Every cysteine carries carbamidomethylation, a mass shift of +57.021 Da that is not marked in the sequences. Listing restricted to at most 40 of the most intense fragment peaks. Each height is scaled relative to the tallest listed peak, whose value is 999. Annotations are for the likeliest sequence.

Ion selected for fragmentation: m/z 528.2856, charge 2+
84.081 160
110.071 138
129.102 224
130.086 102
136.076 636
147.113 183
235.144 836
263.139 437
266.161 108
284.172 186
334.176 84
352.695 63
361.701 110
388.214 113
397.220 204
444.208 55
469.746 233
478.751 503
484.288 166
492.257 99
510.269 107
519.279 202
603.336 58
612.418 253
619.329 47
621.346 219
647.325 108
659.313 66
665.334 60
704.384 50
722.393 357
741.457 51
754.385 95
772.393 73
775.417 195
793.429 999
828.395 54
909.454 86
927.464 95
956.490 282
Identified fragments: immonium K-NH3 84.081; immonium H 110.071; y1-H2O 129.102; y1-NH3 130.086; immonium Y 136.076; y1 147.113; a2 235.144; b2 263.139; y2-H2O 266.161; y2 284.172; b3 334.176; y6-H2O++ 352.695; y6++ 361.701; y7-H2O++ 388.214; y7++ 397.220; y8-H2O++ 469.746; y8++ 478.751; y4 484.288; prec-H2O++ 519.279; y5-H2O 603.336; y5 621.346; b6 659.313; y6-H2O 704.384; y6 722.393; b7-H2O 754.385; b7 772.393; y7-H2O 775.417; y7 793.429; b8 909.454; y8 956.490
Match: VYATHSIHK
Match confidence: firm, 99%
Modified residues: none
Formula: C48H74N14O13
Monoisotopic mass: 1054.5560 Da
Error: +0.6 ppm
Observed mass: 1054.557 Da

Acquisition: Biological source: Toxoplasma gondii ME49. Experimental condition: strain: ME49; extract: in-gel tryptic digest. Cleavage enzyme: trypsin. Spectrometer: Orbitrap Eclipse.